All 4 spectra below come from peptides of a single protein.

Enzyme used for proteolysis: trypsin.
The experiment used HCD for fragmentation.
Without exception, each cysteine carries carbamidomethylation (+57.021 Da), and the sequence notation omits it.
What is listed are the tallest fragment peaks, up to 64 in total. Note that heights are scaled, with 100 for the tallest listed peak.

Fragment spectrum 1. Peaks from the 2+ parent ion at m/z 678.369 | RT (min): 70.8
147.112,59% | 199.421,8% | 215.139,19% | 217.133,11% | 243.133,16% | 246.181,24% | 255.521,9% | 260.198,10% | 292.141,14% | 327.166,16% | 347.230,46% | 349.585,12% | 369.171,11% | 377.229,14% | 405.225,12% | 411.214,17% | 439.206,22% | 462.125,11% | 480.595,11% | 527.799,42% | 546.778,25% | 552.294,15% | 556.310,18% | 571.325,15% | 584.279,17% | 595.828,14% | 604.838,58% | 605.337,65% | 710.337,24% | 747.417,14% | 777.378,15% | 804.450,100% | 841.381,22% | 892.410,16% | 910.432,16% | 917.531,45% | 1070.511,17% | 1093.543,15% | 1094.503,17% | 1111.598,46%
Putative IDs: {"FPGHLGAETVTVK": 0.99}
Labelled peaks:
y1+: 147.112
a2+: 217.133
y2+: 246.181
internal PGH: 292.141
y3+: 347.230
internal PGHL: 405.225
a4+: 411.214
b4+: 439.206
y10++: 527.799
b11-H2O++: 546.778
b5+: 552.294
y11++: 556.310
y12-H2O++: 595.828
y12++: 604.838
y12++ isotope: 605.337
y7+: 747.417
y8+: 804.450
b9+: 910.432
y9+: 917.531
y11+: 1111.598

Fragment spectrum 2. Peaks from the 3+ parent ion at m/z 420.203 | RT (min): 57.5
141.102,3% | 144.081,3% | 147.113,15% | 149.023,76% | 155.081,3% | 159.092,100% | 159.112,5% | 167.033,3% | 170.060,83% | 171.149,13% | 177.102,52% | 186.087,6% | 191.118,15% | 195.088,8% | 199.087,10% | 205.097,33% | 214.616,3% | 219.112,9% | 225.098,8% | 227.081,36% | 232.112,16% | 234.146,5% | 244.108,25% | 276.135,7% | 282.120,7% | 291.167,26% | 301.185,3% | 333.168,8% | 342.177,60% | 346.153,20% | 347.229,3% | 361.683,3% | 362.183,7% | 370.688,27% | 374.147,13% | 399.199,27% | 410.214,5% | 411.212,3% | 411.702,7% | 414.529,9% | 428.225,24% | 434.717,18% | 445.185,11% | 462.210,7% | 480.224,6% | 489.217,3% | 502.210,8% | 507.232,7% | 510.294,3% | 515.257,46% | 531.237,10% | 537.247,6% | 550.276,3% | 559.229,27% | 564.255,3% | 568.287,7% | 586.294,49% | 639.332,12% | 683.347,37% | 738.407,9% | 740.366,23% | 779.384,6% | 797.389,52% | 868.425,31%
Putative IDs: {"WGFAGGPASHGSK": 0.99}
Labelled peaks:
y1+: 147.113
internal GP: 155.081
imm(W): 159.092
internal GF-CO: 177.102
internal AGG: 186.087
internal FA-CO: 191.118
internal HG: 195.088
internal GF: 205.097
y4++: 214.616
internal FA: 219.112
internal SH: 225.098
y2+: 234.146
b2+: 244.108
internal GFA: 276.135
internal SHG: 282.120
y3+: 291.167
y7-H2O++: 333.168
y7++: 342.177
y8-H2O++: 361.683
y8++: 370.688
y9++: 399.199
y4-H2O+: 410.214
parent-NH3+++: 414.529
y4+: 428.225
y10++: 434.717
b4+: 462.210
y5+: 515.257
y6-H2O+: 568.287
y6+: 586.294
y7+: 683.347
y8+: 740.366
y9-H2O+: 779.384
y9+: 797.389
y10+: 868.425

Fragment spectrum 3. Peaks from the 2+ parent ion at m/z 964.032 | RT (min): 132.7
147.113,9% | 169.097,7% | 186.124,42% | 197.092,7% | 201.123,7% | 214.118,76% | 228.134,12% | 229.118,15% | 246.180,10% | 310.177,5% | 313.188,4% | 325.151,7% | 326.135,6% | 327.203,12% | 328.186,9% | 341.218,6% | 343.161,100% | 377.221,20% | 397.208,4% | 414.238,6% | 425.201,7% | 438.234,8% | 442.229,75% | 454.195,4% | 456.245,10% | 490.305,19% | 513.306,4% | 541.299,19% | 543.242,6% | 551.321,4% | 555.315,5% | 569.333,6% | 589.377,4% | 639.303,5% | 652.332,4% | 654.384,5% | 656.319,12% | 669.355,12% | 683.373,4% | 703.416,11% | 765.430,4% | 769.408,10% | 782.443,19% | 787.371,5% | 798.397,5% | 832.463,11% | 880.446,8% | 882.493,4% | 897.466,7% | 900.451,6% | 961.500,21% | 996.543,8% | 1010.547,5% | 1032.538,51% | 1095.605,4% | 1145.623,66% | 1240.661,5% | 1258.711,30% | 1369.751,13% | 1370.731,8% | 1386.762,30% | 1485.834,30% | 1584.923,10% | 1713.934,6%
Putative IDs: {"NVEVVQIIAEENVLMVK": 0.99}
Labelled peaks:
y1+: 147.113
a2+: 186.124
b2-NH3+: 197.092
internal VE-CO: 201.123
b2+: 214.118
internal VQ: 228.134
internal VE: 229.118
y2+: 246.180
internal VEV-H2O: 310.177
b3-H2O+: 325.151
b3-NH3+: 326.135
internal VVQ: 327.203
internal VEV: 328.186
internal VQI: 341.218
b3+: 343.161
y3+: 377.221
b4-NH3+: 425.201
b4+: 442.229
internal EVVQ: 456.245
y4+: 490.305
a5+: 513.306
b5+: 541.299
y5+: 589.377
b6-NH3+: 652.332
b6+: 669.355
y6+: 703.416
b7+: 782.443
y7+: 832.463
y8+: 961.500
y9+: 1032.538
b10+: 1095.605
y10+: 1145.623
y11+: 1258.711
y12+: 1386.762
y13+: 1485.834
y15+: 1713.934

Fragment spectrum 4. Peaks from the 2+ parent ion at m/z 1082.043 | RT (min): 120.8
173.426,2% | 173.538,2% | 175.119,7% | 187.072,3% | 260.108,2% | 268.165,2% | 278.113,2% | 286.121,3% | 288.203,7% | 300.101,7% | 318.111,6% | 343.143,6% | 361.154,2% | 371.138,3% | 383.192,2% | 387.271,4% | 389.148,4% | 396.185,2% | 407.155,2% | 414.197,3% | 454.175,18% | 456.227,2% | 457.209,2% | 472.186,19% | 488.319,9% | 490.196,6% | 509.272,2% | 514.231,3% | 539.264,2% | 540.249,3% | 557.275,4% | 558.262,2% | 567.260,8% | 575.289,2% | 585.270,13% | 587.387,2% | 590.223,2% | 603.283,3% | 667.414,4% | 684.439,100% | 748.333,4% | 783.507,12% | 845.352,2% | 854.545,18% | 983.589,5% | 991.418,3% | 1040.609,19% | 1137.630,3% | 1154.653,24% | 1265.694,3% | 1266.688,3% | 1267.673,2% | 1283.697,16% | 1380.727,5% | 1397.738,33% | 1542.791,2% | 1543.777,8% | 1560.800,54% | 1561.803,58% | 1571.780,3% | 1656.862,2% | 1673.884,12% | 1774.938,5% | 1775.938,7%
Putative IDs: {"EGMATIYNENGEAVPVTVLR": 0.99}
Labelled peaks:
y1+: 175.119
b2+: 187.072
internal GMA: 260.108
internal AVP: 268.165
internal YN: 278.113
y2+: 288.203
b3-H2O+: 300.101
b3+: 318.111
a4+: 361.154
b4-H2O+: 371.138
y3+: 387.271
b4+: 389.148
internal YNE: 407.155
b5-H2O+: 472.186
y4+: 488.319
b5+: 490.196
a6+: 575.289
b6-H2O+: 585.270
y5+: 587.387
b6+: 603.283
y6-NH3+: 667.414
y6+: 684.439
b7-H2O+: 748.333
y7+: 783.507
y8+: 854.545
y9+: 983.589
b9-H2O+: 991.418
y10+: 1040.609
y11-NH3+: 1137.630
y11+: 1154.653
y12-H2O+: 1265.694
y12-H2O+ isotope: 1266.688
y12+: 1283.697
y13+: 1397.738
y14-H2O+: 1542.791
y14-NH3+: 1543.777
y14+: 1560.800
y14+ isotope: 1561.803
y15-NH3+: 1656.862
y15+: 1673.884
y16+: 1774.938
y16+ isotope: 1775.938

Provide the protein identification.
Large ribosomal subunit protein uL3 (rplC, Q6MJ15, Bdellovibrio bacteriovorus).

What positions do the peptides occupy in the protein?
EGMATIYNENGEAVPVTVLR (23-42), WGFAGGPASHGSK (140-152), FPGHLGAETVTVK (175-187), NVEVVQIIAEENVLMVK (188-204).

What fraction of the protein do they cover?
Coverage = 63/220 residues = 29%.